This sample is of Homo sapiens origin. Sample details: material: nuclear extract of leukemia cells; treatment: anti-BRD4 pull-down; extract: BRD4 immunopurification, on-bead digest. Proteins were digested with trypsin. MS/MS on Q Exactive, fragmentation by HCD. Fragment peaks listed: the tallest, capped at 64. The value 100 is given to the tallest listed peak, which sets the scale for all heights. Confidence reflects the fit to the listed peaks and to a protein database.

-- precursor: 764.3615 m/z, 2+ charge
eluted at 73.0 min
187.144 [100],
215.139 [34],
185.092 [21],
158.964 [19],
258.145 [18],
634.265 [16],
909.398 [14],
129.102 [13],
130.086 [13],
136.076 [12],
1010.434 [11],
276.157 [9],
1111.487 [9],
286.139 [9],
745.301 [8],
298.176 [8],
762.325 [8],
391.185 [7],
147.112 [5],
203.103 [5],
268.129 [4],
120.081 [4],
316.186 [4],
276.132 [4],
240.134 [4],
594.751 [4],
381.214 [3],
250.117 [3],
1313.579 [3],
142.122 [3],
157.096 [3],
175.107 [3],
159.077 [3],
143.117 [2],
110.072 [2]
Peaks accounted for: 120.081: immonium F | 129.102: y1-H2O | 130.086: y1-NH3 | 147.112: y1 | 175.107: int(TT-CO) | 185.092: int(TT-H2O) | 187.144: a2 | 203.103: int(TT) | 215.139: b2 | 258.145: y2-H2O | 276.132: int(FQ) | 276.157: y2 | 298.176: b3-H2O | 316.186: b3 | 391.185: y3 | 634.265: y5 | 745.301: y6-NH3 | 762.325: y6 | 909.398: y7 | 1010.434: y8 | 1111.487: y9 | 1313.579: y11
Peptide call: TLTTTTFQNEDEK
Confidence: confident, 99%
Modifications: none | Formula: C64H102N16O27 | Monoisotopic mass: 1526.7100 Da | Precursor mass error: -1.0 ppm | Share of listed intensity explained: 82% | Backbone bonds with an ion: 10 of 12 | Source protein: Condensin complex subunit 3 (NCAPG, Q9BPX3) | Position in protein: 912-924 | Stretches of unproven order: T1-L2, N9-E10